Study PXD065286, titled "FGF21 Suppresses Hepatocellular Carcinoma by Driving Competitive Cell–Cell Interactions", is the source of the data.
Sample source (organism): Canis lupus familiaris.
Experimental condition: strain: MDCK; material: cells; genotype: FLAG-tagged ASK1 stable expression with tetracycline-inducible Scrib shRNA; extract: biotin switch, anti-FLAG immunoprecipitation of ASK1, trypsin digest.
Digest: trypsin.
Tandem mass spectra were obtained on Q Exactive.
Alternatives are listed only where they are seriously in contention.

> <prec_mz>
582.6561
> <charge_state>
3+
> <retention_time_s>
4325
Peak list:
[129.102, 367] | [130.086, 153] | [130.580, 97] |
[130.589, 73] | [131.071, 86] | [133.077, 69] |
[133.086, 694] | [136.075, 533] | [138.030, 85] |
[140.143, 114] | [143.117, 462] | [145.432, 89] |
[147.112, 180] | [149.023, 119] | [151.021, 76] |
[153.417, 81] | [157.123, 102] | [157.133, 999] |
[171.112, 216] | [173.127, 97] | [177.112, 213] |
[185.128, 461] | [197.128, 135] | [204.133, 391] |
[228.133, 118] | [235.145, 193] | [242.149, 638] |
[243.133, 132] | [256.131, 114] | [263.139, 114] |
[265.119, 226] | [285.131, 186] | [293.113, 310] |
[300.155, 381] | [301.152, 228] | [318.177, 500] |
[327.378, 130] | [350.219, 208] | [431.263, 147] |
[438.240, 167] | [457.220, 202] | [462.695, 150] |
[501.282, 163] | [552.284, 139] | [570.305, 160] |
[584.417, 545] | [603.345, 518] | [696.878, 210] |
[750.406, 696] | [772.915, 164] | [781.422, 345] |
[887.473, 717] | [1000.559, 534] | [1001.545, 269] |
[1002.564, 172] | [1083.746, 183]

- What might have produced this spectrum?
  {"LAGLEYVLHFTALNGK": "99%"}

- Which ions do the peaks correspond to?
  y1-H2O: 129.102
y1-NH3: 130.086
immonium Y: 136.075
int GL-CO: 143.117
y1: 147.112
a2: 157.133
int GL: 171.112
b2: 185.128
y2: 204.133
int LN: 228.133
int YV-CO: 235.145
b3: 242.149
int LE: 243.133
int YV: 263.139
int EY-CO: 265.119
int EY: 293.113
int GLE: 300.155
y3-NH3: 301.152
y3: 318.177
int VLH: 350.219
y4: 431.263
int HFTA: 457.220
y6: 603.345
y7: 750.406
y14-NH3++: 772.915
y14++: 781.422
y8: 887.473
y9: 1000.559

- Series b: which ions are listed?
  b2 and b3.

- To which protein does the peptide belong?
  Ribosome production factor 2 homolog (RPF2, A0A8C0S0W1), residues 194 to 209 (shared; other genes: 1).

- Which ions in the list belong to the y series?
  y1, y2, y3, y4, y6, y7, y8, y9 and y14.